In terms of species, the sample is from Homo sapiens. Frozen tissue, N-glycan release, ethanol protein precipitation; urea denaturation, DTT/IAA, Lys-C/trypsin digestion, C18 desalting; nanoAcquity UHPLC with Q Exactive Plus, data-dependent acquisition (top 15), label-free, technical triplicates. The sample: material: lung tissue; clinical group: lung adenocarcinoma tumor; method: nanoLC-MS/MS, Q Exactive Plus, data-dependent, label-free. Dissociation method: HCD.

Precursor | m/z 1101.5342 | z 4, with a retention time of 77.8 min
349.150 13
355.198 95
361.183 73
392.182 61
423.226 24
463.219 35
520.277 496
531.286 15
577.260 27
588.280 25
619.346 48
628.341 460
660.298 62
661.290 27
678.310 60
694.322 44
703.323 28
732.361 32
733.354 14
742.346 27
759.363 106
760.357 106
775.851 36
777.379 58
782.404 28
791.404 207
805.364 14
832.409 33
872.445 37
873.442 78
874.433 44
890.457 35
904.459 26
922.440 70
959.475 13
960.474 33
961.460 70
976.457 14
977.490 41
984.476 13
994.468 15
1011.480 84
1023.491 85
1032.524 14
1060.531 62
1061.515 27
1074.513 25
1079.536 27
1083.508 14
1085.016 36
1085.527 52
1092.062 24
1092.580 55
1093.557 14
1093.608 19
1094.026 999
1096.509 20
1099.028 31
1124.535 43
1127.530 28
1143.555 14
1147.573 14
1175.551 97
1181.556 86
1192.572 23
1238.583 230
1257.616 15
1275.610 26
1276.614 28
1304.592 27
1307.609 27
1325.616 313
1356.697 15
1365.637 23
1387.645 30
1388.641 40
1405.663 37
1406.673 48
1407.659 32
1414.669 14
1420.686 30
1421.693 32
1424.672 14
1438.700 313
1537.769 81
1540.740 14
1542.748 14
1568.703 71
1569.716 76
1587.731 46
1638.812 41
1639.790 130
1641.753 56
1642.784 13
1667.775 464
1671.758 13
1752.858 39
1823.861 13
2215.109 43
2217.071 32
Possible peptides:
1. IHETTFNSIMKC[Carbamidomethyl]DVDIRKDLYANTVLSGGTTMYPGIADR: 0.90
Formula: C190H304N52O62S3
Error: -7.2 ppm
Intensity explained: 40%
Neutral mass: 4402.108 Da
Assigned peaks: 361.183 y3 | 531.286 y5 | 628.341 y6 | 791.404 y7 | 922.440 y8 | 1023.491 y9 | 1124.535 y10 | 1181.556 y11 | 1238.583 y12 | 1325.616 y13 | 1438.700 y14 | 1537.769 y15 | 1638.812 y16 | 1752.858 y17 | 1307.609 y13-H2O | 1420.686 y14-H2O | 1099.028 y21-H2O^2 | 1542.748 y28-NH3^2 | 1143.555 b19-H2O^2 | 349.150 FNS internal | 392.182 DLY internal | 463.219 DLYA internal | 520.277 KDLY internal | 1421.693 y14-H2O+i